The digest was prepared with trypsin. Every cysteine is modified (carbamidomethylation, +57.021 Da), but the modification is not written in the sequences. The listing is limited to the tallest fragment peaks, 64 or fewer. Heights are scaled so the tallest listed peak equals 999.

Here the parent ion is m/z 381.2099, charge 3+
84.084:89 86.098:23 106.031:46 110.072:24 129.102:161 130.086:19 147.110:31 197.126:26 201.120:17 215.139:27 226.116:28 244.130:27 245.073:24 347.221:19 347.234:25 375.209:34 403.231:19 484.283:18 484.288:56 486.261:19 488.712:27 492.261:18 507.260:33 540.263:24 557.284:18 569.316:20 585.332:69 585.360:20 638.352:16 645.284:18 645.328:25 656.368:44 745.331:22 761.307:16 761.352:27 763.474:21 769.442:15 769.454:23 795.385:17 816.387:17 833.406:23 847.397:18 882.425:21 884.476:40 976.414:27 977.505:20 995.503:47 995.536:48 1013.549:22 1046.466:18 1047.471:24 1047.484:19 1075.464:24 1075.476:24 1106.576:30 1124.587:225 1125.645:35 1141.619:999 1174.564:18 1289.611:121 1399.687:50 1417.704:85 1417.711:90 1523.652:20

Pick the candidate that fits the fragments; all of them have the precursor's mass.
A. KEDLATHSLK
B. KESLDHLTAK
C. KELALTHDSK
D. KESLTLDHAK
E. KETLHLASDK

A - KEDLATHSLK.

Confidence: almost certain
Fragment matches: 147.110 (y(1)) | 347.234 (y(3)) | 484.288 (y(4)) | 585.332 (y(5)) | 656.368 (y(6)) | 769.454 (y(7)) | 884.476 (y(8)) | 507.260 (y(9)^2) | 486.261 (b(4)) | 557.284 (b(5)) | 795.385 (b(7)) | 882.425 (b(8)) | 995.503 (b(9)) | 129.102 (y(1)-H2O) | 130.086 (y(1)-NH3) | 638.352 (y(6)-H2O) | 540.263 (b(5)-NH3) | 977.505 (b(9)-H2O) | 375.209 (p-H2O^3) | 1141.619 (p) | 86.098 (immonium L/I) | 110.072 (immonium H)